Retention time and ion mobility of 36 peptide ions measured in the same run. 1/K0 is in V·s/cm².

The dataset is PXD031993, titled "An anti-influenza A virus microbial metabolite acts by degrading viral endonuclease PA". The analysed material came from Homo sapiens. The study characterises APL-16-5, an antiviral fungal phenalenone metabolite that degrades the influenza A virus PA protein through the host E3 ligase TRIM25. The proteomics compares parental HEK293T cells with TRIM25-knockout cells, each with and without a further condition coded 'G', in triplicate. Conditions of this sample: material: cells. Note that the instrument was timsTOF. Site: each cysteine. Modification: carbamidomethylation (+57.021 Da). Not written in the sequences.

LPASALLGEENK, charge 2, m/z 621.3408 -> 1/K0 0.937, RT 39.3 min
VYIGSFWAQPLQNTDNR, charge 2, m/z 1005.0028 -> 1/K0 1.185, RT 70.0 min
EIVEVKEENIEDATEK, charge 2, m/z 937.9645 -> 1/K0 1.152, RT 30.7 min
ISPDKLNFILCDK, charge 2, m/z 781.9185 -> 1/K0 1.077, RT 54.6 min
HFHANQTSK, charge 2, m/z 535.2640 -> 1/K0 0.863, RT 1.4 min
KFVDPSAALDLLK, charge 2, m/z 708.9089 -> 1/K0 0.994, RT 67.8 min
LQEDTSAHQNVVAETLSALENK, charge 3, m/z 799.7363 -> 1/K0 0.958, RT 67.5 min
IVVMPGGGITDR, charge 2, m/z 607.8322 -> 1/K0 0.929, RT 41.1 min
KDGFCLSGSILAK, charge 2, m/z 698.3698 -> 1/K0 1.006, RT 45.1 min
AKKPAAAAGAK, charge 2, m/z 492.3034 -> 1/K0 0.832, RT 0.3 min
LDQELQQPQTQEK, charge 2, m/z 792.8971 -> 1/K0 1.042, RT 15.8 min
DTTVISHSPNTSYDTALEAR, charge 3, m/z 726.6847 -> 1/K0 0.887, RT 35.1 min
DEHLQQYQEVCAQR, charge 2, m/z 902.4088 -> 1/K0 1.062, RT 20.8 min
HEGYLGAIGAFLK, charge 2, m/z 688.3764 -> 1/K0 1.012, RT 66.5 min
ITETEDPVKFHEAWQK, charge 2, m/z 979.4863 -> 1/K0 1.156, RT 32.3 min
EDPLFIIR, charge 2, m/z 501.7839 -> 1/K0 0.846, RT 62.1 min
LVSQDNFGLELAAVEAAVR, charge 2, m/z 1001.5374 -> 1/K0 1.182, RT 83.3 min
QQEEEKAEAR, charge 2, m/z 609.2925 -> 1/K0 0.920, RT 5.5 min
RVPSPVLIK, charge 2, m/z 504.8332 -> 1/K0 0.884, RT 27.0 min
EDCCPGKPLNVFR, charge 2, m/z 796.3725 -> 1/K0 1.033, RT 32.2 min
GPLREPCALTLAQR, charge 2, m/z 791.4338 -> 1/K0 1.069, RT 36.4 min
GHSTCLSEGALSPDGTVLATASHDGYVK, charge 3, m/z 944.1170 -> 1/K0 1.168, RT 45.5 min
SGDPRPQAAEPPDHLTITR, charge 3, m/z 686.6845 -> 1/K0 0.880, RT 25.5 min
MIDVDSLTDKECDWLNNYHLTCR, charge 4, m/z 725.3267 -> 1/K0 0.950, RT 67.8 min
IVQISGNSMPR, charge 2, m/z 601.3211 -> 1/K0 0.927, RT 28.9 min
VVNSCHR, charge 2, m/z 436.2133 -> 1/K0 0.785, RT 0.6 min
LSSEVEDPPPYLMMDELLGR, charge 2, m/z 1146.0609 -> 1/K0 1.261, RT 86.0 min
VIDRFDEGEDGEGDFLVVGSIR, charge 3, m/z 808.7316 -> 1/K0 1.053, RT 64.6 min
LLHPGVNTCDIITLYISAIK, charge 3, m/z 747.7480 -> 1/K0 0.952, RT 83.7 min
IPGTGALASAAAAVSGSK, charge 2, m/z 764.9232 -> 1/K0 1.049, RT 53.4 min
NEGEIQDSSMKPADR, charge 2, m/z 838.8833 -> 1/K0 1.059, RT 11.7 min
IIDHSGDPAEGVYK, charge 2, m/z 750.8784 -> 1/K0 1.015, RT 19.2 min
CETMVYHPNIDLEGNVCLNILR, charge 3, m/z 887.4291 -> 1/K0 0.980, RT 72.3 min
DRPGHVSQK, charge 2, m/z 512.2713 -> 1/K0 0.832, RT 0.9 min
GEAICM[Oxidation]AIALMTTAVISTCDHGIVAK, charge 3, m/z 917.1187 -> 1/K0 1.130, RT 88.4 min
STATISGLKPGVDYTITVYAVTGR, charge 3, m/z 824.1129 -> 1/K0 1.095, RT 65.7 min